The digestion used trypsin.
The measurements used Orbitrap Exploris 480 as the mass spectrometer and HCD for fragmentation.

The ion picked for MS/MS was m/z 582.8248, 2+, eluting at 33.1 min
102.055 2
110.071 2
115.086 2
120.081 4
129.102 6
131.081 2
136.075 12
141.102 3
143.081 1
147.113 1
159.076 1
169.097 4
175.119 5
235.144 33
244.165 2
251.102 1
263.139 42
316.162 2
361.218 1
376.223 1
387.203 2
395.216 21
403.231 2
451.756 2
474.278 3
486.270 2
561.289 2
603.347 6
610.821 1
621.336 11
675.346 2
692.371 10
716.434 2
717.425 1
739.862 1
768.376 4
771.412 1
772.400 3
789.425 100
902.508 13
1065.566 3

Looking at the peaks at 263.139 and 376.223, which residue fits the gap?
A difference of 113.084 is observed; it matches leucine or isoleucine (L/I), residue mass 113.084.

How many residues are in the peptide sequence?
10 residues.

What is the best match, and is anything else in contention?
VYIPAFAVER 99%

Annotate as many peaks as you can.
102.055 E immonium; 120.081 F immonium; 136.075 Y immonium; 141.102 internal-PA-CO; 169.097 internal-PA; 175.119 y1; 235.144 a2; 263.139 b2; 376.223 b3; 387.203 internal-PAFA; 395.216 y7(2+); 403.231 y3; 451.756 y8(2+); 486.270 internal-PAFAV; 621.336 y5; 675.346 y6-NH3; 692.371 y6; 771.412 y7-H2O; 772.400 y7-NH3; 789.425 y7; 902.508 y8; 1065.566 y9

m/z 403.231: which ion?
m/z 403.231 corresponds to y3, i.e. the last 3 residues (VER), charge 1+.